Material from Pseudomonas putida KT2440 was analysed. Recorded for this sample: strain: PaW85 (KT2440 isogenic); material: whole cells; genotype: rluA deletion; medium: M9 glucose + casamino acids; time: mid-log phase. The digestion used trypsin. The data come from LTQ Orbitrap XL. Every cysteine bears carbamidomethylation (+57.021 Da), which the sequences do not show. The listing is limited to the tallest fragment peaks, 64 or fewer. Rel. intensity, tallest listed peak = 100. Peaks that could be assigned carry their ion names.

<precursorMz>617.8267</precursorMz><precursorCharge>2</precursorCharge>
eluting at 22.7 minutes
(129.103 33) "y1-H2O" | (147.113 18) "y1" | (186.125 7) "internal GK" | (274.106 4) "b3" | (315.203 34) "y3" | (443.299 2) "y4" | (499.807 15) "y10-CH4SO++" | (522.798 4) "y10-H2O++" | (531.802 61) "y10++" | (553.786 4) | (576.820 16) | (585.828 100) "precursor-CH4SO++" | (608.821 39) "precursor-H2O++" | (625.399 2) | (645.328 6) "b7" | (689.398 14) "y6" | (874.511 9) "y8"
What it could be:
1. GDTSGKVM[Oxidation]KPAK | 0.99
Formula: C51H91N15O18S
Calculated mass: 1233.6387 Da
Precursor error: +0.1 ppm
Matched intensity: 94%
Taxon: Pseudomonas putida
Order taken from the database: G1-D2, G5-K6, P10-A11